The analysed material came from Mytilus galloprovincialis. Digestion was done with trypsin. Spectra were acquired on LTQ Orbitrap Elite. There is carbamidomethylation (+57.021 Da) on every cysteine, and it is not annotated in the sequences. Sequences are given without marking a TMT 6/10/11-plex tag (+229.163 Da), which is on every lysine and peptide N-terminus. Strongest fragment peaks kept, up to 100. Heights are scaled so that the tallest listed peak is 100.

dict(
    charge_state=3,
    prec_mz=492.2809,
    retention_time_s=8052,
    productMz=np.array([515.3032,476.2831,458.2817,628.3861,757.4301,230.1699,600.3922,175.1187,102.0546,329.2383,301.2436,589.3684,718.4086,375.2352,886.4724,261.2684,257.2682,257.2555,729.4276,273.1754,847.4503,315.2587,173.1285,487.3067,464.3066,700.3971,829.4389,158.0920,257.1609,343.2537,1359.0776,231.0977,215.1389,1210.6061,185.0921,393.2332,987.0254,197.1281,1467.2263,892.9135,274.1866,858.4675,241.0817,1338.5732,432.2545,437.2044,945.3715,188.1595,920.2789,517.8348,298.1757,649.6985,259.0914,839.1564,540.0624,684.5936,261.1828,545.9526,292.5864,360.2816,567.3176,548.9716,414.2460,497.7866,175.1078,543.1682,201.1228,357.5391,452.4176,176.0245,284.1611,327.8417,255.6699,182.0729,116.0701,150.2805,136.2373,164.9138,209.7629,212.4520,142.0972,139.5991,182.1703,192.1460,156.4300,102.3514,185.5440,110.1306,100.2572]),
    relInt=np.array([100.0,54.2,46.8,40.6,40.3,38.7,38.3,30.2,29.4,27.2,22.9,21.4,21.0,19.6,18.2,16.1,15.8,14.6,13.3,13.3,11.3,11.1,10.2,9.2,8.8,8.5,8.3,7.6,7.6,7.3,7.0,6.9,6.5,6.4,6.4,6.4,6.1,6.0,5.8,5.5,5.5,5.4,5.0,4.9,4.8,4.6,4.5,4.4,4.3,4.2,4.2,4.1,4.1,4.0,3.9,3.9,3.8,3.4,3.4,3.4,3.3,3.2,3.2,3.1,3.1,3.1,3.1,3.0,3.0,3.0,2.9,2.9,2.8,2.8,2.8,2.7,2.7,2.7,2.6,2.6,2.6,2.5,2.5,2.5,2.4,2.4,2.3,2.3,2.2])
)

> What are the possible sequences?
LN[Deamidated]GIEEITTVR
Certainty: secure, 99%

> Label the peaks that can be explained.
175.1187 = y1 | 274.1866 = y2 | 375.2352 = y3 | 476.2831 = y4 | 589.3684 = y5 | 718.4086 = y6 | 847.4503 = y7 | 343.2537 = b1 | 458.2817 = b2 | 515.3032 = b3 | 628.3861 = b4 | 757.4301 = b5 | 886.4724 = b6 | 158.0920 = y1-NH3 | 257.1609 = y2-NH3 | 700.3971 = y6-H2O | 829.4389 = y7-H2O | 315.2587 = a1 | 487.3067 = a3 | 600.3922 = a4 | 173.1285 = TV-CO internal | 197.1281 = IT-H2O internal | 201.1228 = TV internal | 215.1389 = IT internal | 231.0977 = EE-CO internal | 241.0817 = EE-H2O internal | 259.0914 = EE internal | 102.0546 = immonium E | 230.1699 = intact tag